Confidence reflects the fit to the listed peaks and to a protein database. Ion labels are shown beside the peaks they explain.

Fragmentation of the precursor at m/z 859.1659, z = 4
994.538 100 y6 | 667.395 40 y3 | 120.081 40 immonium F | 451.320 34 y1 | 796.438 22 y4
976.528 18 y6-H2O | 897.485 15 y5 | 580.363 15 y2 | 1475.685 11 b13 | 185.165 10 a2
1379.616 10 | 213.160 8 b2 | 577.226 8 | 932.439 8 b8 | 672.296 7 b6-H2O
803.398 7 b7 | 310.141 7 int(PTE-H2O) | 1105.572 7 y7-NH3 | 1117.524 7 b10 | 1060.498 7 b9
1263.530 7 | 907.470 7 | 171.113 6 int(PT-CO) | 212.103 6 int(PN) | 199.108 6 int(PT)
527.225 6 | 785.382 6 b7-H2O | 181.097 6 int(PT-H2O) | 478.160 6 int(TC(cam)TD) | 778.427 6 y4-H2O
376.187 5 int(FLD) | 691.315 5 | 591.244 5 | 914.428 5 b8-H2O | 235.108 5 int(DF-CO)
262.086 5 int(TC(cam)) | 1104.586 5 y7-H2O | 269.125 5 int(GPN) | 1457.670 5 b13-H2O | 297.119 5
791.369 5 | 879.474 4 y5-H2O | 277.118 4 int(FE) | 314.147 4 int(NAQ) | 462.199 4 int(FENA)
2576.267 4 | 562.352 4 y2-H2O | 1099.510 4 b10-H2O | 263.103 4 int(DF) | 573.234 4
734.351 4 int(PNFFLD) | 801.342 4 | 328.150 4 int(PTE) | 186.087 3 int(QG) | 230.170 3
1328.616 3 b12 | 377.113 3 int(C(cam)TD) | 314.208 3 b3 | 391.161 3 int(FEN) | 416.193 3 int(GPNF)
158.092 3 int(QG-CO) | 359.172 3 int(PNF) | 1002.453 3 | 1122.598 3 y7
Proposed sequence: VLTC(cam)TDLEQGPNFFLDFENAQPTESEK(tmtpro)
How sure: high, 99%
Runners-up: nothing close
Elemental formula: C145[13C]7H230N34[15N]2O52S | Monoisotopic mass: 3432.6356 Da | Precursor mass error: -0.3 ppm | Share of listed intensity explained: 87% | Cleavages seen: 15 of 26 | Neutral mass: 3432.634 Da

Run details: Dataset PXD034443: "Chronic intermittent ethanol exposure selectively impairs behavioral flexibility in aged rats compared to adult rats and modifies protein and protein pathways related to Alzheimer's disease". Biological source: Rattus norvegicus. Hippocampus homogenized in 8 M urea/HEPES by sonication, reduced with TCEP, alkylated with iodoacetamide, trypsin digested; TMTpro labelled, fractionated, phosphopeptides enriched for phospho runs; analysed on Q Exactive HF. The peptides result from digestion with trypsin. Which instrument? Q Exactive HF.